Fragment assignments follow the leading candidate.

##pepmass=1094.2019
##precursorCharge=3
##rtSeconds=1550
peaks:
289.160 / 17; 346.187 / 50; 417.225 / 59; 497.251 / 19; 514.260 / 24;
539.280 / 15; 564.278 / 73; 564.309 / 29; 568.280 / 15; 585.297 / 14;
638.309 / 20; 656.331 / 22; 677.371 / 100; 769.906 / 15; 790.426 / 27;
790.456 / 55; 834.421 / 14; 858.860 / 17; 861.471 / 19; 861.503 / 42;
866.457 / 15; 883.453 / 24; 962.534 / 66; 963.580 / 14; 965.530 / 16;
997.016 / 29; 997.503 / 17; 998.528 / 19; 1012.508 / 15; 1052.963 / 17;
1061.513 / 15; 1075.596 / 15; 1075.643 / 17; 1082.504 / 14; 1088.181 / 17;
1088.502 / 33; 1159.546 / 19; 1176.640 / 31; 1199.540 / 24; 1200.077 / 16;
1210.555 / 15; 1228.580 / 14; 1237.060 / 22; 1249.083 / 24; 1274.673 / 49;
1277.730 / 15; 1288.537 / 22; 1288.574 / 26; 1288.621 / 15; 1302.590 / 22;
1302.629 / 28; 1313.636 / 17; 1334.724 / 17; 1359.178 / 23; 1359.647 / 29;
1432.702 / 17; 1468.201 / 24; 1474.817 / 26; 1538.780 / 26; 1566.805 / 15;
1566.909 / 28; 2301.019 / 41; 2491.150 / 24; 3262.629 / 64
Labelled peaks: y2 at 289.160, y3 at 346.187, y4 at 417.225, y5 at 564.278, y6 at 677.371, y7 at 790.456, y8 at 861.503, y9 at 962.534, y10 at 1075.643, y11 at 1176.640, y12 at 1277.730, y13 at 1334.724, y15 at 1538.780, y15++ at 769.906, y16++ at 834.421, y19++ at 997.016, y20++ at 1061.513, y22++ at 1199.540, y23++ at 1249.083, b6 at 514.260, b7 at 585.297, b8 at 656.331, b10 at 883.453, b11 at 1012.508, b12 at 1159.546, b13 at 1288.574, b25 at 2491.150, b6-NH3 at 497.251, b7-NH3 at 568.280, b8-H2O at 638.309, b10-NH3 at 866.457, b23-H2O at 2301.019, precursor-H2O+++ at 1088.181, precursor-NH3+++ at 1088.502, y19++ M+1 at 997.503
Peptide: AGNSAIAAQVEM[Oxidation]EPDLEGM[Oxidation]GTTLTAILFAGNR
Est. probability: 99%
Also possible: -
Elemental formula: C138H226N38O50S2
Precursor neutral mass: 3279.584 Da

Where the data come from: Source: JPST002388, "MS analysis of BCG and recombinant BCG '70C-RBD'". The digest was prepared with trypsin. MS/MS acquired on TripleTOF 5600.